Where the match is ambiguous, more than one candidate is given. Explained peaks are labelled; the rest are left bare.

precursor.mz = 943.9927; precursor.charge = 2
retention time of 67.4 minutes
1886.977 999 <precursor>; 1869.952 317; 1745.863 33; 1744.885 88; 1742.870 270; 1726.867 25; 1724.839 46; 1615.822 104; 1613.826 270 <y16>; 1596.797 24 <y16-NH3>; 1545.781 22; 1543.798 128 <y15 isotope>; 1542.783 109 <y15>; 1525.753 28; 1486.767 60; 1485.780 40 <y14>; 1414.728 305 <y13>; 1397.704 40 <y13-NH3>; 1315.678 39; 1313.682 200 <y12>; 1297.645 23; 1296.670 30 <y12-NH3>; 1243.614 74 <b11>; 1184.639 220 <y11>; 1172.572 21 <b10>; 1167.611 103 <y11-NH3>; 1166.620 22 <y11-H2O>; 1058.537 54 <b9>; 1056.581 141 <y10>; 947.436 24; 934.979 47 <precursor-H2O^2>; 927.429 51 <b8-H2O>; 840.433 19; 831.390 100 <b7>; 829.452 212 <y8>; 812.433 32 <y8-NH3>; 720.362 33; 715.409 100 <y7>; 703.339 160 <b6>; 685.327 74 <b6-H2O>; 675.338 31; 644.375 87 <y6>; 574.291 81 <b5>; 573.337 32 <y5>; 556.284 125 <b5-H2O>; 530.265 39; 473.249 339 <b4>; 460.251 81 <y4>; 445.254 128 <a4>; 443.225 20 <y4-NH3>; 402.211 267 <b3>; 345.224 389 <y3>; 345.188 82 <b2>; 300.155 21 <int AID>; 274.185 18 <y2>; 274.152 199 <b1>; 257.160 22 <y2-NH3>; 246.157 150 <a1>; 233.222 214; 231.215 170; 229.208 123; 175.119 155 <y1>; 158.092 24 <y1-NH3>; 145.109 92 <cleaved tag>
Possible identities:
- [iTRAQ4plex]-EAGATEQNINAAIDAVR 99%
Elemental formula: C75[13C]3H131N24[15N]O29
Share of listed intensity explained: 77%
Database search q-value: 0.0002
Neutral mass: 1885.971 Da
Stretches of unproven order: N8-I9

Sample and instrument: The sample was taken from Neisseria gonorrhoeae. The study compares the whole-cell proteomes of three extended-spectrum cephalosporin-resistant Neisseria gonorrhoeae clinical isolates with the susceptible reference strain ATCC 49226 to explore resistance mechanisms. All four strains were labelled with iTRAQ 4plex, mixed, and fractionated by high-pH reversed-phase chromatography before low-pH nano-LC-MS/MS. Sample conditions: material: cells; medium: GC agar; time: 20 h growth; extract: whole-cell lysate, tryptic peptides; itraq channels: reference strain ATCC 49226 (114) and three cephalosporin-resistant clinical isolates (115, 116, 117). The digest was prepared with trypsin. The mass spectrometer used for acquisition was Q Exactive.